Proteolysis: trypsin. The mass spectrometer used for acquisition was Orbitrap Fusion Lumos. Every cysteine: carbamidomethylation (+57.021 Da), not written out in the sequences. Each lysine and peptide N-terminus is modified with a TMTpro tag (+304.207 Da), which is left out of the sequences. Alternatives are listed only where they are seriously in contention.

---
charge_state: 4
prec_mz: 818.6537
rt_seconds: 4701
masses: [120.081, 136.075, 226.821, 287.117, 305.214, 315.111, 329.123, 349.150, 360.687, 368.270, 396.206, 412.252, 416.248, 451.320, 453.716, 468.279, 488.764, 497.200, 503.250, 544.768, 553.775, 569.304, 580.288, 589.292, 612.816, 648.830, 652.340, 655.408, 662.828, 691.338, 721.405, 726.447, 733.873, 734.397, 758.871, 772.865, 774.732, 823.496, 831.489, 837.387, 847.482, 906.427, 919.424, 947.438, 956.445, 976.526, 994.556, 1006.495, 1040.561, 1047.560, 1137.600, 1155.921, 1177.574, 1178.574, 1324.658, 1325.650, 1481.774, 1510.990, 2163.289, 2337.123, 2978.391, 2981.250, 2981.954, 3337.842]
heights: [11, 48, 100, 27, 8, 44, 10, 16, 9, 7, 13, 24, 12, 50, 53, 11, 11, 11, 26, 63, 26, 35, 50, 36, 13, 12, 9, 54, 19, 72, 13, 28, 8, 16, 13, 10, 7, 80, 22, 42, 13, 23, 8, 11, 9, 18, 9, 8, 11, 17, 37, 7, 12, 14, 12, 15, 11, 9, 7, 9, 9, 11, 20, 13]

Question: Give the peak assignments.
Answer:
823.50  y5
691.34  b10 2+
544.77  b7-H2O 2+
655.41  y3
453.72  b5 2+
580.29  b8-H2O 2+
451.32  y1
136.08  immonium Y
315.11  PGC internal
837.39  b12 2+
1137.60  y8
589.29  b8 2+
569.30  y8 2+
726.45  y4
503.25  b6 2+
553.78  b7 2+
412.25  y5 2+
906.43  b5
662.83  b9 2+
349.15  YGQ internal
1325.65  b9 iso1
1178.57  b8 iso1
396.21  b4 2+
1324.66  b9
1177.57  b8
947.44  b14 2+
497.20  FGYE internal
120.08  immonium F
468.28  b1
1040.56  y7
772.87  b11 2+
360.69  b3 2+
305.21  tag ion

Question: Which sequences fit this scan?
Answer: YHDADVTAFGYEYGQLPGCPAGFK
P(correct): 99%

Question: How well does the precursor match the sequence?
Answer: The m/z calculates to 818.6558, so the error is -2.6 ppm.

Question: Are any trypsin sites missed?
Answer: No missed cleavages.

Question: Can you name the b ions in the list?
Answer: b1, b3, b4, b5, b6, b7, b8, b9, b10, b11, b12 and b14.

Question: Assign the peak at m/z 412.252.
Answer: At m/z 412.252: y5 2+, corresponding to the last 5 residues (PAGFK), charge 2+.